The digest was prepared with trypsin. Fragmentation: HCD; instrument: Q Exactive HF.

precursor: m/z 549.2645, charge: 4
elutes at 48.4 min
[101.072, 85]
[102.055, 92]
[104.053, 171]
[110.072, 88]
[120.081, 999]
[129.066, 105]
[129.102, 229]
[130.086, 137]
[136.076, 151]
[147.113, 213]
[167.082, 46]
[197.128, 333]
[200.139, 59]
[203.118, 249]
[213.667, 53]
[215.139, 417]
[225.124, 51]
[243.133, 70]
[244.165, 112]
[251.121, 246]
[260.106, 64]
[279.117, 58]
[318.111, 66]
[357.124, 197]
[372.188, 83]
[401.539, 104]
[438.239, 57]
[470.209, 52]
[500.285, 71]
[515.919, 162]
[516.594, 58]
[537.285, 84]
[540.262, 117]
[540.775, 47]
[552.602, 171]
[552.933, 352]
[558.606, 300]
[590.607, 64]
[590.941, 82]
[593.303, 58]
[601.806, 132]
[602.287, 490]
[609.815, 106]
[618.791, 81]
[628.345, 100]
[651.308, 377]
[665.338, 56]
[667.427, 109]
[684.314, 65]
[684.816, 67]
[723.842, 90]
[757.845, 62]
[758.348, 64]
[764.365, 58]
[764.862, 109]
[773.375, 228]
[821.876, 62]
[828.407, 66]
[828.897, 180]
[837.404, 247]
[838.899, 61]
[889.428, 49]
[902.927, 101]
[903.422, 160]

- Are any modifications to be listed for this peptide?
  Negative.

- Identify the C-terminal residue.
  The residue is lysine (K).

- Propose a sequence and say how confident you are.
  * EIFMQVEDERRHADQYK, 99%

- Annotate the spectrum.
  {"120.081": "Imm-F", "602.287": "y14+++", "215.139": "a2", "651.308": "y15+++", "558.606": "y13+++", "837.404": "y13++", "251.121": "int FM-CO", "129.102": "y1-H2O", "773.375": "y12++", "147.113": "y1", "828.897": "y13-NH3++", "104.053": "Imm-M", "515.919": "y12+++", "903.422": "y14++ isotope", "136.076": "Imm-Y", "130.086": "y1-NH3", "601.806": "y9++", "764.862": "y12-NH3++", "401.539": "y9+++", "902.927": "y14++", "102.055": "a1", "723.842": "y11++", "110.072": "Imm-H", "101.072": "Imm-Q", "537.285": "y8++", "243.133": "b2", "260.106": "int MQ", "279.117": "int FM", "764.365": "y12-H2O++", "438.239": "y3", "225.124": "b2-H2O"}

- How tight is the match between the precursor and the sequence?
  The calculated value is m/z 549.2641, and the resulting error is +0.7 ppm.

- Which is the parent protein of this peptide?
  Myosin-10 (Myh10, Q61879), residues 1853 to 1869.